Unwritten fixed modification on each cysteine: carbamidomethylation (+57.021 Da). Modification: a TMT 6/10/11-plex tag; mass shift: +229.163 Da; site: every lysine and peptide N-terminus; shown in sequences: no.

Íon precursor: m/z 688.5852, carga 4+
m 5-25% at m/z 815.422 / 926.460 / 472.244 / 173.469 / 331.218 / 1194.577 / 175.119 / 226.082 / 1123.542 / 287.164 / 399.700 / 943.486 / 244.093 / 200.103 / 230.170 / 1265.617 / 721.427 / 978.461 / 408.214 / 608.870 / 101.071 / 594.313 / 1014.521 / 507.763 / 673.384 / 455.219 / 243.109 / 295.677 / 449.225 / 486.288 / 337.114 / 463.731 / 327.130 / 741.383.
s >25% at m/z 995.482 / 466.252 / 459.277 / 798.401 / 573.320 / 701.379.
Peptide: TQNQNQAQDQTAAQS[-18.0106]QGFQPGHR 90%
Elemental formula: C110[13C]4H176N39[15N]O40
Calculated mass: 2750.3072 Da
Mass error: +1.6 ppm
Share of listed intensity explained: 81%
Bond coverage: 17 of 22
Taxon: Chaetomium thermophilum
Measured neutral mass: 2750.312 Da
Order not shown by the fragments: Q8-T11, P20-H22
Labelled peaks:
101.07,Q immonium
175.12,y1
200.10,internal-QA
230.17,tag ion
243.11,internal-QN
244.09,internal-QD
331.22,b1
399.70,y7²⁺
449.23,y4-NH3
455.22,y8-NH3²⁺
459.28,b2
463.73,y8²⁺
466.25,y4
573.32,b3
594.31,y5
673.38,a4
701.38,b4
741.38,y6
798.40,y7
815.42,b5
926.46,y8
943.49,b6
978.46,y9-NH3
995.48,y9
1014.52,b7
1123.54,y10
1194.58,y11
1265.62,y12

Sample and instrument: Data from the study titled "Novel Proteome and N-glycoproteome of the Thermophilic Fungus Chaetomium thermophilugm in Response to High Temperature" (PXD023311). The sample is from Thermochaetoides thermophila. Conditions of this sample: strain: CGMCC 3.17990; material: mycelium; medium: CCM medium; time: 3 days growth; temperature: 30, 50 and 55 °C mixed in one TMT set; fraction: 1. The protease here was trypsin. Mass spectrometer: Q Exactive Plus. Fragmentation method: HCD.